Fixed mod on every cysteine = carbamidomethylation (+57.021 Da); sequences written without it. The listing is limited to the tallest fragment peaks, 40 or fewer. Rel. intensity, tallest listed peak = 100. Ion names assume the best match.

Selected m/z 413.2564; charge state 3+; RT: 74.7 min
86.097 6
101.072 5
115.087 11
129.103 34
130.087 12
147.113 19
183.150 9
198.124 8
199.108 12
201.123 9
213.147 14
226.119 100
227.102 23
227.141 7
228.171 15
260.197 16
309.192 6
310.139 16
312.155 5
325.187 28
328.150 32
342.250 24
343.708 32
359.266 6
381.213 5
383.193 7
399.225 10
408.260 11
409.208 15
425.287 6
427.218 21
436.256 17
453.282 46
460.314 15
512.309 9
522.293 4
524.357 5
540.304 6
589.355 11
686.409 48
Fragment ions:
147.113: y1
260.197: y2
359.266: y3
460.314: y4
589.355: y5
686.409: y6
343.708: y6++
228.171: b2
453.282: b4
129.103: y1-H2O
130.087: y1-NH3
436.256: b4-NH3
381.213: b7-NH3++
425.287: a4
310.139: PET-H2O internal
325.187: VPQ internal
328.150: PET internal
427.218: VPET internal
540.304: PETVL internal
86.097: imm L/I
101.072: imm Q
Top candidate: KVPQVPETVLK
Assignment confidence: 99%
Modified residues: none; Chemical formula: C57H100N14O16; Error: +2.6 ppm; Bonds covered: 8 of 10; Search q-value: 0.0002; Protein's organism: Caenorhabditis elegans; Order not shown by the fragments: K1-V2, P3-Q4

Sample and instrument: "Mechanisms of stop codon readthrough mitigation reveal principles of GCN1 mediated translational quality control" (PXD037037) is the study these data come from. Species in the dataset: Caenorhabditis elegans and Homo sapiens. Digest: trypsin. Spectra were recorded on Q Exactive HF using HCD fragmentation.